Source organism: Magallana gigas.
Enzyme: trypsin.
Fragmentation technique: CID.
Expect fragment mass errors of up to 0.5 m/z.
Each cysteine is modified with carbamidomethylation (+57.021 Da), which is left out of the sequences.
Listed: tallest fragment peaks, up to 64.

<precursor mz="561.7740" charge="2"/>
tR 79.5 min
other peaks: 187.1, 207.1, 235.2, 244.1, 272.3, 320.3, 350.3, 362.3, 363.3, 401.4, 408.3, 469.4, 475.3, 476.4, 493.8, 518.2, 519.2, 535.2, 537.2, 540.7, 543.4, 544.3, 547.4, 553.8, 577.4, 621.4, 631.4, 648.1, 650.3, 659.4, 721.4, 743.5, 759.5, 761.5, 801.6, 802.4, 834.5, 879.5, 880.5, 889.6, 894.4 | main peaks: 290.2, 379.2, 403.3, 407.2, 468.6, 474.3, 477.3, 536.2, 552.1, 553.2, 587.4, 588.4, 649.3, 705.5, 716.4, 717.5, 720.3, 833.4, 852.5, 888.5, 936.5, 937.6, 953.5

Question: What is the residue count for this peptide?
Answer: Its length is 10 residues.

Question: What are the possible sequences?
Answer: DAGYEIALDR
Certainty: very strong, 99%

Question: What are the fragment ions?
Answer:
prec-H2O(2+): 553.2
y6: 716.4
y4: 474.3
y5: 587.4
b6: 649.3
b5: 536.2
y8: 936.5
b4: 407.2
y6 13C: 717.5
y3: 403.3
a4: 379.2
b7: 720.3
y2: 290.2
y8 13C: 937.6
y5 13C: 588.4
b8: 833.4
y4 13C: 475.3
b6 13C: 650.3
b7 13C: 721.4
y7: 879.5
b3: 244.1
b5-H2O: 518.2
b2: 187.1
b8 13C: 834.5
b5 13C: 537.2
b6-H2O: 631.4
b4 13C: 408.3
y7 13C: 880.5
y2-H2O: 272.3

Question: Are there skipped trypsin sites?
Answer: Zero missed sites.

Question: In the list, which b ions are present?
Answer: b2, b3, b4, b5, b6, b7 and b8.

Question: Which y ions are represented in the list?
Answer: y2, y3, y4, y5, y6, y7 and y8.